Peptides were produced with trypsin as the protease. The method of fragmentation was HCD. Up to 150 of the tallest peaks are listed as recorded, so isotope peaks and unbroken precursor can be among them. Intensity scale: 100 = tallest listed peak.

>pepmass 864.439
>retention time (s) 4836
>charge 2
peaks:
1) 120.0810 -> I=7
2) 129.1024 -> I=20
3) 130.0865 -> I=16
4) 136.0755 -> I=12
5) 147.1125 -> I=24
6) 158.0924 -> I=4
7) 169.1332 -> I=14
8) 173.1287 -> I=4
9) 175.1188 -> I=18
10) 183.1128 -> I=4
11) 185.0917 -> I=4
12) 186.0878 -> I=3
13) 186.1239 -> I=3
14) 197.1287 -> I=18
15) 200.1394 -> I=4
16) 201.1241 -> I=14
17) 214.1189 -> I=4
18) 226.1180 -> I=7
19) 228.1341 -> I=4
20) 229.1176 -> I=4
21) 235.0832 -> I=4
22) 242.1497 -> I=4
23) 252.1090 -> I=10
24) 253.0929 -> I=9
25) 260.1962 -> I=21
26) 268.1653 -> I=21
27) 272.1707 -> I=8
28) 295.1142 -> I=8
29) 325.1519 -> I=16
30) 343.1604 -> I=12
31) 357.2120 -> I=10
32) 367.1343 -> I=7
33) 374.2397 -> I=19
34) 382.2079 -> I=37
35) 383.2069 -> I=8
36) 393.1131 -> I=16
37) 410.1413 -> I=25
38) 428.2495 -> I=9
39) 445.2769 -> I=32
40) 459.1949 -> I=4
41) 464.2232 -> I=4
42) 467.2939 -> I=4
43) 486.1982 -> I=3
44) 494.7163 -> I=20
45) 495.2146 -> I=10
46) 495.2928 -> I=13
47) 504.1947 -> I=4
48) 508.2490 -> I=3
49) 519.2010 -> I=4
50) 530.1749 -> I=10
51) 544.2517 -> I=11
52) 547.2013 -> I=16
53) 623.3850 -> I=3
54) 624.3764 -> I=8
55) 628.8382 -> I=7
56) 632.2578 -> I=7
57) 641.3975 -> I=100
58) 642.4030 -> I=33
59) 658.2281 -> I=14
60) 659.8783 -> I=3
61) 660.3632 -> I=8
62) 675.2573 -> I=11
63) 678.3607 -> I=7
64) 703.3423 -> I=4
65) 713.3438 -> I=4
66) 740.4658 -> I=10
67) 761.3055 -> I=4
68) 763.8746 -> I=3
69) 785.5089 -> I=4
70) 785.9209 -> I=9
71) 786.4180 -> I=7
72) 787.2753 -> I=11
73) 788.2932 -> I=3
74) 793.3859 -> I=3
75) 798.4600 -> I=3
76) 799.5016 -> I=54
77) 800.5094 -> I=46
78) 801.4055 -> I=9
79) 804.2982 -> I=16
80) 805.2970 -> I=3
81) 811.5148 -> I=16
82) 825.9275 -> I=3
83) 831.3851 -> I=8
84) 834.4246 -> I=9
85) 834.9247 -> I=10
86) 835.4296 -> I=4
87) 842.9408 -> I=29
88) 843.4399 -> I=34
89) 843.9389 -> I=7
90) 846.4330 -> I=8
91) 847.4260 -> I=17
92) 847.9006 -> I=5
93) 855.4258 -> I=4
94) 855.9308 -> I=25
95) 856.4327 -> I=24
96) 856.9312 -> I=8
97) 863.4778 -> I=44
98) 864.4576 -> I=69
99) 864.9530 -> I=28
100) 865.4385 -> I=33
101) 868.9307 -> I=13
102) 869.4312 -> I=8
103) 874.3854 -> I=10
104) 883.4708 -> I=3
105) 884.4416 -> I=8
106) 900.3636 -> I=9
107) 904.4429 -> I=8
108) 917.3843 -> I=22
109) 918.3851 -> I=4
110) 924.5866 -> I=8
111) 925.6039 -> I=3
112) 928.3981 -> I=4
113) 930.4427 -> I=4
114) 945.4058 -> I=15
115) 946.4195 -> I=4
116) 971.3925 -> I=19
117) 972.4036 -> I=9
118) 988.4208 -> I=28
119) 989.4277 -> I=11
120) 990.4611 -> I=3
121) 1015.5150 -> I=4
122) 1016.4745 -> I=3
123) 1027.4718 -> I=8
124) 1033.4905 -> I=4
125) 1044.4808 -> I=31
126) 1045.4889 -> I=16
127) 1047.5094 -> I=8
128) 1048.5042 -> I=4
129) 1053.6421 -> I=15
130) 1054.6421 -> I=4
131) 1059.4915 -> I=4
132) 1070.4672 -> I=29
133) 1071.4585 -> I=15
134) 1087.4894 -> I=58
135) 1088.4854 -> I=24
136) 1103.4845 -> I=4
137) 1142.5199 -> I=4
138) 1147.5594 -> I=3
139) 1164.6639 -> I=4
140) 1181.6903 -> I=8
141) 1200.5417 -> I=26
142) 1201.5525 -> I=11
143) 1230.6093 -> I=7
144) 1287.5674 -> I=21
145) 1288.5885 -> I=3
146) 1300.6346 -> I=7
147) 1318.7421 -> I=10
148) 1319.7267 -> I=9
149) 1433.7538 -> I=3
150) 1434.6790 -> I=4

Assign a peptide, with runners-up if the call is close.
{"[Carbamyl]-NHDHQEIAVPVANLK": "confident"}

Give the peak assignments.
* 129.10 = y(1)-H2O
* 130.09 = y(1)-NH3
* 147.11 = y(1)
* 158.09 = int AN-CO
* 169.13 = int VP-CO
* 186.09 = int AN
* 197.13 = int VP
* 200.14 = int NL-CO
* 228.13 = int NL
* 253.09 = int HD
* 260.20 = y(2)
* 268.17 = int AVP
* 295.11 = b(2)
* 357.21 = y(3)-NH3
* 374.24 = y(3)
* 382.21 = int PVAN
* 393.11 = b(3)-NH3
* 410.14 = b(3)
* 428.25 = y(4)-NH3
* 445.28 = y(4)
* 459.19 = b(7)++
* 486.20 = b(8)-NH3++
* 494.72 = b(8)++
* 495.21 = b(8)++ M+1
* 495.29 = int PVANL
* 508.25 = int HQEI
* 530.17 = b(4)-NH3
* 544.25 = b(9)++
* 547.20 = b(4)
* 624.38 = y(6)-NH3
* 641.40 = y(6)
* 642.40 = y(6) M+1
* 658.23 = b(5)-NH3
* 659.88 = y(12)++
* 675.26 = b(5)
* 740.47 = y(7)
* 785.92 = y(14)++
* 786.42 = y(14)++ M+1
* 787.28 = b(6)-NH3
* 804.30 = b(6)
* 805.30 = b(6) M+1
* 855.93 = precursor-NH3++
* 856.43 = precursor-NH3++ M+1
* 856.93 = precursor-NH3++ M+2
* 900.36 = b(7)-NH3
* 917.38 = b(7)
* 918.39 = b(7) M+1
* 924.59 = y(9)
* 971.39 = b(8)-NH3
* 972.40 = b(8)-NH3 M+1
* 988.42 = b(8)
* 989.43 = b(8) M+1
* 1059.49 = a(9)
* 1070.47 = b(9)-NH3
* 1087.49 = b(9)
* 1088.49 = b(9) M+1
* 1164.66 = y(11)-NH3
* 1181.69 = y(11)
* 1318.74 = y(12)

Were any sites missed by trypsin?
None present.

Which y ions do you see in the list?
y1, y2, y3, y4, y6, y7, y9, y11, y12 and y14.